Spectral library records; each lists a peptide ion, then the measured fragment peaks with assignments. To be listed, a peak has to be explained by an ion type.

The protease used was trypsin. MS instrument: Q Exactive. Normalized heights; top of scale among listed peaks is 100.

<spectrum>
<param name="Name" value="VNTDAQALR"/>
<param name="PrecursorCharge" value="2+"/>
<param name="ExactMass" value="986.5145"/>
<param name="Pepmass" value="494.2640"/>
<mzs>175.118 186.123 197.091 214.118 359.240 487.296 558.334 673.362 774.410 870.440 871.428 888.450</mzs>
<intensities>42.9 27.9 41.2 64.4 23.3 28.2 100.0 36.9 56.1 10.8 25.2 52.0</intensities>
<ann>"y1" "a2" "b2-NH3" "b2" "y3" "y4" "y5" "y6" "y7" "y8-H2O" "y8-NH3" "y8"</ann>
</spectrum>
Match confidence: very strong, 99%